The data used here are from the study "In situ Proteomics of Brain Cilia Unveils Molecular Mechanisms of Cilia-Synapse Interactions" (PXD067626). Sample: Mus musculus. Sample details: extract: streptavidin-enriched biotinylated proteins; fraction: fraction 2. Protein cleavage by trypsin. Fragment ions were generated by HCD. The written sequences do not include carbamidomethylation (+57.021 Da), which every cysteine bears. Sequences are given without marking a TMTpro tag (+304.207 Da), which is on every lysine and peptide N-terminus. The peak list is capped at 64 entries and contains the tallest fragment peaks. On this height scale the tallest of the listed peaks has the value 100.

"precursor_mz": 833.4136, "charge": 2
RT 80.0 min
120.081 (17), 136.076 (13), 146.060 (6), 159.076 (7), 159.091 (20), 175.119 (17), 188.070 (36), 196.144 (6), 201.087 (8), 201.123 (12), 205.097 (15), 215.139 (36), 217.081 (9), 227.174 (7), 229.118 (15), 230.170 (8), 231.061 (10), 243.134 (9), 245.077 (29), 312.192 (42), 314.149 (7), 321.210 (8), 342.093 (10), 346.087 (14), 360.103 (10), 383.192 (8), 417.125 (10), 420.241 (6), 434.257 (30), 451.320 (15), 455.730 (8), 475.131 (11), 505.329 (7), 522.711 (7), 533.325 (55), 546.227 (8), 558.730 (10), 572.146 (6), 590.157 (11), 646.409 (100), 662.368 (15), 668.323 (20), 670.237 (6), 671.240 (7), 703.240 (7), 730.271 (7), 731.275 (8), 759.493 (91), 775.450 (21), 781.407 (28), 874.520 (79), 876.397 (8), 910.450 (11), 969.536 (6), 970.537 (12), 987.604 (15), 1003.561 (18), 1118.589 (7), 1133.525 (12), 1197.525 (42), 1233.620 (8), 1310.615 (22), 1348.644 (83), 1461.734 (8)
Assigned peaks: 646.409 [b3] | 759.493 [b4] | 1348.644 [b9] | 874.520 [b5] | 533.325 [b2] | 434.257 [b1] | 245.077 [internal DE] | 159.091 [imm. W] | 1003.561 [b6] | 229.118 [internal LD] | 205.097 [y1] | 346.087 [internal DDD] | 201.123 [internal LD-CO] | 475.131 [internal DEDD] | 360.103 [internal DED] | 231.061 [internal DD] | 342.093 [internal DED-H2O] | 217.081 [internal DE-CO] | 1233.620 [b8] | 1461.734 [b10] | 505.329 [a2] | 1118.589 [b7] | 227.174 [internal LL]
Top hit: EVLLDEDDDLW
Estimated probability: 99%
Alternatives: n/a
Molecular formula: C68[13C]7H113N13[15N]2O27
Monoisotopic mass: 1664.8106 Da
Matched intensity: 54%
Cleavages seen: 10 of 10
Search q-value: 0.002
Species: Mus musculus